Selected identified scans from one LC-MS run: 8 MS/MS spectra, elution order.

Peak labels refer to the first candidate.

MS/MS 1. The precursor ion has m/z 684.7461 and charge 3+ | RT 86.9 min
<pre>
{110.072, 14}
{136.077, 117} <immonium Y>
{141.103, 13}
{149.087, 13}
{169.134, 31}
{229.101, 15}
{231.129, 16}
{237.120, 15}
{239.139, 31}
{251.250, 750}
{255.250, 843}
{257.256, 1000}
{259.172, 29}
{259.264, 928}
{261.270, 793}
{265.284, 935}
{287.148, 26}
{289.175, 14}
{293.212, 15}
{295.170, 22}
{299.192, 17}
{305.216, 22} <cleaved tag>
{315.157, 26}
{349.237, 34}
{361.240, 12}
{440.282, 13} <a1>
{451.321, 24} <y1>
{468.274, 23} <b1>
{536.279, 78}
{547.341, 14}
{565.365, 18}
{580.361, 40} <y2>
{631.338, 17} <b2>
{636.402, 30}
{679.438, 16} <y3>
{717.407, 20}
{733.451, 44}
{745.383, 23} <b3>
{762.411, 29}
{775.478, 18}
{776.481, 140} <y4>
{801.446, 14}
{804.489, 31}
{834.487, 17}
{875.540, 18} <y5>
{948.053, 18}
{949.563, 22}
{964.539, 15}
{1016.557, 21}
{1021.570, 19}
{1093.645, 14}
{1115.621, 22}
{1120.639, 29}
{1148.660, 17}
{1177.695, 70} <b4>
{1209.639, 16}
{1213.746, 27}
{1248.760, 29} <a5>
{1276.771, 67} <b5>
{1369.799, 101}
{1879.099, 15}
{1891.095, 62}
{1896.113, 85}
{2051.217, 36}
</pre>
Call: [TMTpro]-YYNK[TMTpro]VPVEK[TMTpro]
Confidence: fairly high

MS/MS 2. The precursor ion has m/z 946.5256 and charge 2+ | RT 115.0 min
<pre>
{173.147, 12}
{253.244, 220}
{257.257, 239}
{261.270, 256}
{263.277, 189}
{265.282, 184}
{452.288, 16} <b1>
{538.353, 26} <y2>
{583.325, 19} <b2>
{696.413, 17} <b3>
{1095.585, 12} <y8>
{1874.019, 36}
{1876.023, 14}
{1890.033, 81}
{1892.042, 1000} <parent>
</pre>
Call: [TMTpro]-FMITGGSLQDSK[TMTpro]
Confidence: fairly high

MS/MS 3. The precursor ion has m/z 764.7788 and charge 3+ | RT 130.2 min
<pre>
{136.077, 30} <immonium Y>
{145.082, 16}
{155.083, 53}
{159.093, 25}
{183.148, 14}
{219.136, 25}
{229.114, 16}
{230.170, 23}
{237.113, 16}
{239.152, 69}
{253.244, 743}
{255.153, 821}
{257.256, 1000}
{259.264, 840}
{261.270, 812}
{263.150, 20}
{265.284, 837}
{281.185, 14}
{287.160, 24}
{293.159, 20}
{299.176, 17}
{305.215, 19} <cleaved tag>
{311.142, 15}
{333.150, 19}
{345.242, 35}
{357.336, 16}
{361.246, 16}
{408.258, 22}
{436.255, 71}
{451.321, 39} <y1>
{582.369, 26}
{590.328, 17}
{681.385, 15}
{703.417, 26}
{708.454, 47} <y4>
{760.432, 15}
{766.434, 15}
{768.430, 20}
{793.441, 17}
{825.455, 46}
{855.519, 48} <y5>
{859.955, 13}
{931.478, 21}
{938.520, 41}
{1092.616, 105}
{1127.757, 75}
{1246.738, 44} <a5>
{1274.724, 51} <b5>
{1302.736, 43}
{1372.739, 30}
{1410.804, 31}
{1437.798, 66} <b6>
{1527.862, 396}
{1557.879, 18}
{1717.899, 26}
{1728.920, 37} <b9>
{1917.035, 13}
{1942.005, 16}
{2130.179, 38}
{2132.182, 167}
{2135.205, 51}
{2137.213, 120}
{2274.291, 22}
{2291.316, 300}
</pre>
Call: [TMTpro]-K[TMTpro]FENFYFGSLK[TMTpro]
Confidence: fairly high

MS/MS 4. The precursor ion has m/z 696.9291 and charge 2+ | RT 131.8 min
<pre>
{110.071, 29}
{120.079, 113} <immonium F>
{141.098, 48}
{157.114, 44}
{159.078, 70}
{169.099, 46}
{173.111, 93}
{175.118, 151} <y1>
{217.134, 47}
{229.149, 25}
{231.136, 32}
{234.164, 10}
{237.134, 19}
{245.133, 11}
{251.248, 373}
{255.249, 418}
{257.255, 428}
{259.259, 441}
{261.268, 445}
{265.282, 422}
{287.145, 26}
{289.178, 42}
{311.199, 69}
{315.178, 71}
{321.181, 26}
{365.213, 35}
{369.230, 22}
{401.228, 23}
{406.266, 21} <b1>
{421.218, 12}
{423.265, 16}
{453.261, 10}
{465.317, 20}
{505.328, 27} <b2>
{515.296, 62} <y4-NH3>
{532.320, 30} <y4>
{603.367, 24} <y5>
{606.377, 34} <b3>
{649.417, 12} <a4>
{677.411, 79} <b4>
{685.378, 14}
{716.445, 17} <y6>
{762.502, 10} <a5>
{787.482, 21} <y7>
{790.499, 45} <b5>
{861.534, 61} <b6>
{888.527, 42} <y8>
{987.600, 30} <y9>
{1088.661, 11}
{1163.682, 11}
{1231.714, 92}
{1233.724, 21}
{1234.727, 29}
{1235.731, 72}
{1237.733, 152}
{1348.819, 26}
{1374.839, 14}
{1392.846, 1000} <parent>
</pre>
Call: [TMTpro]-TVTALAPFLR
Confidence: fairly high

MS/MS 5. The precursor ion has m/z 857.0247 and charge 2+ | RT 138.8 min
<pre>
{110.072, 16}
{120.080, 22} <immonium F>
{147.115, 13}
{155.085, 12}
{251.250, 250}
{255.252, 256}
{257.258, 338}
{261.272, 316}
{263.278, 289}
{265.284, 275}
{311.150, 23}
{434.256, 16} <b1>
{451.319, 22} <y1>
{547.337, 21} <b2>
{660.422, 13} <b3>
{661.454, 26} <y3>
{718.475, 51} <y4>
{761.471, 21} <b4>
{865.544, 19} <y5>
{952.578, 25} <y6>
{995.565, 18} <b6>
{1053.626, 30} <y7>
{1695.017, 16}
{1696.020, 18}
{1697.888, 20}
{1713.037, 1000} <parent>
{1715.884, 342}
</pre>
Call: [TMTpro]-ELLTSFGPLK[TMTpro]
Confidence: fairly high

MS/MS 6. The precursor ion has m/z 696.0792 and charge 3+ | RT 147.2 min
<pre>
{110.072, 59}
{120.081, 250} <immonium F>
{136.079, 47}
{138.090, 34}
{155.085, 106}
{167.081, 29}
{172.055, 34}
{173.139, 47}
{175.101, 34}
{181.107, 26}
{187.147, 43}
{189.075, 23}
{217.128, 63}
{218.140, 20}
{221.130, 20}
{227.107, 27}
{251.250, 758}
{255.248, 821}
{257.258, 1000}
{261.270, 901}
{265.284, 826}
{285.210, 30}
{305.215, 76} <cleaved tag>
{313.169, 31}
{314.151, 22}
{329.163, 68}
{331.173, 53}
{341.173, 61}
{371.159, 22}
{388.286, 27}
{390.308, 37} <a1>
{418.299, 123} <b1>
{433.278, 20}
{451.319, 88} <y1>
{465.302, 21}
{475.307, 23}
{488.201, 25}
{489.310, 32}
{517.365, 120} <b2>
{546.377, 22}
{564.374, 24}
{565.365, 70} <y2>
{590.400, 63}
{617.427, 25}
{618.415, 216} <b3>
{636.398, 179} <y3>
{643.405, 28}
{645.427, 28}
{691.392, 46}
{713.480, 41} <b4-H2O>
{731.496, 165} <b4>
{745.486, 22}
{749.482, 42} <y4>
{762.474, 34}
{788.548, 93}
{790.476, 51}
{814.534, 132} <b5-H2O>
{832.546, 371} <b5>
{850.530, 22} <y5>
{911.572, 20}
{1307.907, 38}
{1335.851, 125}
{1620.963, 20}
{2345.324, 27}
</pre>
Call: [TMTpro]-IVTLTPFC[Carbamidomethyl]TIANK[TMTpro]
Confidence: high

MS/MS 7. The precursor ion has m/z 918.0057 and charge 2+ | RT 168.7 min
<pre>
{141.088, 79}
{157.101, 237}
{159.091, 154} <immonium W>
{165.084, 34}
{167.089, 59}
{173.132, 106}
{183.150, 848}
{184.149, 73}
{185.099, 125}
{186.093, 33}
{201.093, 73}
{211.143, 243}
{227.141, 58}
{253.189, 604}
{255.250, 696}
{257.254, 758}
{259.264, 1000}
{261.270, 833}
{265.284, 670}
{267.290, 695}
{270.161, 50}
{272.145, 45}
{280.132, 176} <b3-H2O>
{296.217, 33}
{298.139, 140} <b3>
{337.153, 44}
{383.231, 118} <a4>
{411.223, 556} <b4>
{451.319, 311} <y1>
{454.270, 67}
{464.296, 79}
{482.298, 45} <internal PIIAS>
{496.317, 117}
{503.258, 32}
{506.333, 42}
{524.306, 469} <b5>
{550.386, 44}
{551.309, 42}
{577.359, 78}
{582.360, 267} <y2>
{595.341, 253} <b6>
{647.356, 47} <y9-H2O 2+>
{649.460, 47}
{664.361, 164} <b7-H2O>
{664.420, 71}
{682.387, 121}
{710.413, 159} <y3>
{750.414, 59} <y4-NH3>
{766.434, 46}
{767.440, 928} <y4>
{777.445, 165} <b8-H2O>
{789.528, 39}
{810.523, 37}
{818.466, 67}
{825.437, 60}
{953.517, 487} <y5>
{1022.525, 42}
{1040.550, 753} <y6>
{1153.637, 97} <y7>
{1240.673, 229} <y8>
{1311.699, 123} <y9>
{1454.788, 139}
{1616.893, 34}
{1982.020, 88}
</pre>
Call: [Acetyl]-ASPIIASLSWGQMK[TMTpro]
Confidence: high

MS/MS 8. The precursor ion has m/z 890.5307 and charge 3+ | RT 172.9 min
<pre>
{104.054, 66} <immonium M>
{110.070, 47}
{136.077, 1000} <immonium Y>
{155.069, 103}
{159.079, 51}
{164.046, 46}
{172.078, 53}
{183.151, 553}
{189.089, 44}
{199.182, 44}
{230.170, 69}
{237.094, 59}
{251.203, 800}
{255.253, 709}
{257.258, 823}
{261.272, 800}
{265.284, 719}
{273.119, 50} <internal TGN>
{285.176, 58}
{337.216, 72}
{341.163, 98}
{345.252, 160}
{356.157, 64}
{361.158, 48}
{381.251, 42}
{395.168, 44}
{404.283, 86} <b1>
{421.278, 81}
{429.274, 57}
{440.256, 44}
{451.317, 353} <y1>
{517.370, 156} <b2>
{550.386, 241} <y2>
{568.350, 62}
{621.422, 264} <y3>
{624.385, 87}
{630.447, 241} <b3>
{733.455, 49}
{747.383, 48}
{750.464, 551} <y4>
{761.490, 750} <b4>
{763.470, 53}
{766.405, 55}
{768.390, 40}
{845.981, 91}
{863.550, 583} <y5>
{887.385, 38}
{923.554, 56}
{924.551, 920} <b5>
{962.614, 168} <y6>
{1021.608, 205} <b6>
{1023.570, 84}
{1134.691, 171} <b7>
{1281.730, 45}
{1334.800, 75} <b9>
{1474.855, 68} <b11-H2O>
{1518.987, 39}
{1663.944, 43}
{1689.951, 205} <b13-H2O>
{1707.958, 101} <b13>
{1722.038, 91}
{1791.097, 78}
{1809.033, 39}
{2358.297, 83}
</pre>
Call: [TMTpro]-VLLMYPILSTGNTVIEAVK[TMTpro]
Confidence: high

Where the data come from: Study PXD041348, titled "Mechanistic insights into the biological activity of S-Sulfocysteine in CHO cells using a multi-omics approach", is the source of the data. The sample was prepared from Cricetulus griseus. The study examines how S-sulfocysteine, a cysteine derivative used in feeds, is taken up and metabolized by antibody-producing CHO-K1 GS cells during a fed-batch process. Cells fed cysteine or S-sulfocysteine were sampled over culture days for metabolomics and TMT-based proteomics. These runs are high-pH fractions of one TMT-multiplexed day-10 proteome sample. Conditions of this sample: run type: fraction series; strain: CHO-K1 GS; material: cells; extract: tryptic peptides, high pH reversed-phase fraction; fraction: fraction 4. The protease used was trypsin. The instrument used was timsTOF Pro.